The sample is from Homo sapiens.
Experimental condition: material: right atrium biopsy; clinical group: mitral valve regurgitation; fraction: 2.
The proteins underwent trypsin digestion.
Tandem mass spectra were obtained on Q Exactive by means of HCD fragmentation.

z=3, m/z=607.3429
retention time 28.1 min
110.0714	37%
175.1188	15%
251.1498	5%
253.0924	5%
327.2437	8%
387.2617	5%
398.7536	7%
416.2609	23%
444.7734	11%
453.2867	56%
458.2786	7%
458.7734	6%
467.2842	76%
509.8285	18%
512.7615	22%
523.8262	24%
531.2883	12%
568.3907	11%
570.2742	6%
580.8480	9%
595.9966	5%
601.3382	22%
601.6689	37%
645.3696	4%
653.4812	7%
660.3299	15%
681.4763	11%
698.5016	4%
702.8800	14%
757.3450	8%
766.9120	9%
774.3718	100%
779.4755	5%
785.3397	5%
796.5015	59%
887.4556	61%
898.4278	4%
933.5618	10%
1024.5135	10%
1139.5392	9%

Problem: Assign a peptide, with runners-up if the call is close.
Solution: RKVLAIDHLNEDQLR
Reliability: very strong, 99%
Not ruled out: none

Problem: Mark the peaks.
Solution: 774.37 y6; 467.28 b8++; 887.46 y7; 796.50 b7; 601.67 precursor-NH3+++; 110.07 imm. H; 523.83 b9++; 416.26 y3; 512.76 y8++; 601.34 precursor-H2O+++; 660.33 y5; 175.12 y1; 702.88 b12++; 531.29 y4; 681.48 b6; 568.39 b5; 933.56 b8; 1024.51 y8; 1139.54 y9; 766.91 b13++; 580.85 b10++; 757.35 y6-NH3; 458.28 b8-H2O++; 398.75 b7++; 653.48 a6; 570.27 y9++; 458.77 b8-NH3++; 779.48 b7-NH3; 251.15 HL internal; 253.09 DH internal; 645.37 b11++

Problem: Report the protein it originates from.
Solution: Troponin T, cardiac muscle (TNNT2, P45379), residues 226 to 240.

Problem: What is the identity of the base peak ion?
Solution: The peak at m/z 774.3718 belongs to y6, i.e. the last 6 residues (NEDQLR), charge 1+.

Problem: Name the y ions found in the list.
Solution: y1, y3, y4, y5, y6, y7, y8 and y9.